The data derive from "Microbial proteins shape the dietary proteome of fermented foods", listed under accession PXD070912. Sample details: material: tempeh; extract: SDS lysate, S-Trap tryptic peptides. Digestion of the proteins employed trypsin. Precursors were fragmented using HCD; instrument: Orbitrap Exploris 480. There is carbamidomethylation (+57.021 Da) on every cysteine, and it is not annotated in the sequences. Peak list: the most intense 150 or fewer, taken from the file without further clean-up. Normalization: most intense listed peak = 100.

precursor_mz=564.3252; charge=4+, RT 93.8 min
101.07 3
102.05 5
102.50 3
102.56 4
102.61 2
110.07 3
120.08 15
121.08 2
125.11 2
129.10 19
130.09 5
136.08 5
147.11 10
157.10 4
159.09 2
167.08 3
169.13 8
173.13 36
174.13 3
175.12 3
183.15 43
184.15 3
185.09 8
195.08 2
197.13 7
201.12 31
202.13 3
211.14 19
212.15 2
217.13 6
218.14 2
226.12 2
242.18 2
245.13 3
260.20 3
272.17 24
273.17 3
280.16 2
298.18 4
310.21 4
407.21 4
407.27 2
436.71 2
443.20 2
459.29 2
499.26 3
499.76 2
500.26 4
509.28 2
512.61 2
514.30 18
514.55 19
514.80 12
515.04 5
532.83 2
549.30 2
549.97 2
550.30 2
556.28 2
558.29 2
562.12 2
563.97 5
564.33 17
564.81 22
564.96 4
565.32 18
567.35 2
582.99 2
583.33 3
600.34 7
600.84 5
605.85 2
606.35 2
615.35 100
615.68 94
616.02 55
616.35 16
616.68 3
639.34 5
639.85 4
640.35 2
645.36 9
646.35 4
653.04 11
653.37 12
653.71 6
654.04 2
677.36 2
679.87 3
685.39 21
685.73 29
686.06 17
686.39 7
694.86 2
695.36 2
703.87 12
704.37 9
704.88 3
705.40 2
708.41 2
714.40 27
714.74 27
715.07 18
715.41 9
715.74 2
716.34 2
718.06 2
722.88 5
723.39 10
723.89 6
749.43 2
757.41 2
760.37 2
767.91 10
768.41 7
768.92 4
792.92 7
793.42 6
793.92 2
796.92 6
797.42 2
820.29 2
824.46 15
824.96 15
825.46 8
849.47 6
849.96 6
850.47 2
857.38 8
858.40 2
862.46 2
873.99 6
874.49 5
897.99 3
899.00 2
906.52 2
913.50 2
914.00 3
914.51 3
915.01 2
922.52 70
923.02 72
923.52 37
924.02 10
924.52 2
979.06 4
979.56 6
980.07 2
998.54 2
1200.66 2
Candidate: ISPLPVLKEIFRTDGEQALK
How sure: good, 90%
Lower-ranked matches: ISPIPVLKEIFRTDGEQALK (speculative, 5%)
Mods: none
Molecular formula: C103H172N26O30
Calculated monoisotopic mass: 2253.2733 Da
Error: -0.7 ppm
Explained intensity: 80%
Bonds covered: 13 of 19
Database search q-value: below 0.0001
Neutral mass: 2253.272 Da
Residues the ladder does not order: I10-D14, G15-E16, Q17-A18
Peak annotations (top candidate): [(101.07, "Q immonium"), (102.05, "E immonium"), (120.08, "F immonium"), (121.08, "F immonium M+1"), (129.10, "y1-H2O"), (130.09, "y1-NH3"), (147.11, "y1"), (157.10, "internal-SP-CO"), (167.08, "internal-SP-H2O"), (169.13, "internal-PV-CO"), (173.13, "a2"), (174.13, "a2 M+1"), (183.15, "internal-PL-CO"), (184.15, "internal-PL-CO M+1"), (185.09, "internal-SP"), (197.13, "internal-PV"), (201.12, "b2"), (202.13, "b2 M+1"), (211.14, "internal-PL"), (212.15, "internal-PL M+1"), (242.18, "y2-H2O"), (260.20, "y2"), (280.16, "b3-H2O"), (298.18, "b3"), (310.21, "internal-LPV"), (407.27, "internal-PLPV"), (459.29, "y4"), (500.26, "y9-H2O++"), (514.30, "y18++++"), (514.55, "y18++++ M+1"), (514.80, "y18++++ M+2"), (549.97, "y14+++"), (564.33, "prec++++"), (582.99, "y15+++"), (583.33, "y15+++ M+1"), (615.35, "y16+++"), (615.68, "y16+++ M+1"), (616.02, "y16+++ M+2"), (616.35, "y16+++ M+3"), (639.34, "y11++"), (639.85, "y11++ M+1"), (640.35, "y11++ M+2"), (645.36, "y6"), (646.35, "y6 M+1"), (653.04, "y17+++"), (653.37, "y17+++ M+1"), (653.71, "y17+++ M+2"), (654.04, "y17+++ M+3"), (685.39, "y18+++"), (685.73, "y18+++ M+1"), (686.06, "y18+++ M+2"), (686.39, "y18+++ M+3"), (694.86, "y12-H2O++"), (695.36, "y12-NH3++"), (703.87, "y12++"), (704.37, "y12++ M+1"), (714.40, "y19+++"), (714.74, "y19+++ M+1"), (715.07, "y19+++ M+2"), (715.41, "y19+++ M+3"), (767.91, "y13++"), (768.41, "y13++ M+1"), (768.92, "y13++ M+2"), (824.46, "y14++"), (824.96, "y14++ M+1"), (825.46, "y14++ M+2"), (873.99, "y15++"), (874.49, "y15++ M+1"), (913.50, "y16-H2O++"), (914.00, "y16-NH3++"), (922.52, "y16++"), (923.02, "y16++ M+1"), (923.52, "y16++ M+2"), (924.02, "y16++ M+3"), (979.06, "y17++"), (979.56, "y17++ M+1"), (980.07, "y17++ M+2")]